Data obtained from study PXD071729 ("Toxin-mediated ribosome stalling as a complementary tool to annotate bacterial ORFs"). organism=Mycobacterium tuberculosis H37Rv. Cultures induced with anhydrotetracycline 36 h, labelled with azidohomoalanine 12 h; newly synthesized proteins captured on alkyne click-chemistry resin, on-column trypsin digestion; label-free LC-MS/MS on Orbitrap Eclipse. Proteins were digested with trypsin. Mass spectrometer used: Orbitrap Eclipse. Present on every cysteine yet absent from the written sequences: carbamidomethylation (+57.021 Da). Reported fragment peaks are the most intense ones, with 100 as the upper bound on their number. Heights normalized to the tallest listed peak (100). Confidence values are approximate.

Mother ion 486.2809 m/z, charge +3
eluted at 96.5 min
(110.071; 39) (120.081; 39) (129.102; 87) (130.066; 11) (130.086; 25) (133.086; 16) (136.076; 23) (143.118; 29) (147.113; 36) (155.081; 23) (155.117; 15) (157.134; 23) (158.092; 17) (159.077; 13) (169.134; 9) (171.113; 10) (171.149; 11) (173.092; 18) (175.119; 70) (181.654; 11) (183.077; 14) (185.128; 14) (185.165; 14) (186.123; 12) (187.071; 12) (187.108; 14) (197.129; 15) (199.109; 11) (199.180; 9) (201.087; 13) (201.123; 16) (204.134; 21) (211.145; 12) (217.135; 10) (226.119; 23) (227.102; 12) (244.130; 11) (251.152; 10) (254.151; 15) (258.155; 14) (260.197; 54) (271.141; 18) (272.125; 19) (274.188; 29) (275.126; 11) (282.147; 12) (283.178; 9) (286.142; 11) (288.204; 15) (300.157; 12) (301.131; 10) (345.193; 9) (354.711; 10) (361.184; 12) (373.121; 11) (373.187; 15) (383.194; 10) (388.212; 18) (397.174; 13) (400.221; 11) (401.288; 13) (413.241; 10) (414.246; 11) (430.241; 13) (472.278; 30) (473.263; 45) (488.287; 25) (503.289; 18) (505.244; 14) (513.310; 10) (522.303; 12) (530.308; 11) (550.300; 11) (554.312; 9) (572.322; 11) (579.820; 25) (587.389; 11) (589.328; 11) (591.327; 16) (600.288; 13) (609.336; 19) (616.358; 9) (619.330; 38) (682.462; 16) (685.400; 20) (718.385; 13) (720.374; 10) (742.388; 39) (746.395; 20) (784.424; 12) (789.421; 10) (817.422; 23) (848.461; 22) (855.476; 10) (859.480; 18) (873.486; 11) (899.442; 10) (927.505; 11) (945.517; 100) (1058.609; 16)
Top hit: KNGVLPYLRPDGK
Confidence: very high, 99%
Modifications: none
Mass error: +0.7 ppm
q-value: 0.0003
Taxon: Mycobacterium tuberculosis
Precursor neutral mass: 1455.821 Da
Residues the ladder does not order: K1-V4, R9-D11
Assignments:
945.517	y8
129.102	y1-H2O
473.263	y8²⁺
742.388	int. PYLRPD
147.113	y1
130.086	y1-NH3
226.119	b2-NH3
136.076	immonium Y
848.461	y7
204.134	y2
685.400	y6
271.141	int. NGV
1058.609	y9
187.108	y2-NH3
186.123	y2-H2O
572.322	y5
927.505	y8-H2O
530.308	int. PYLR
554.312	y5-H2O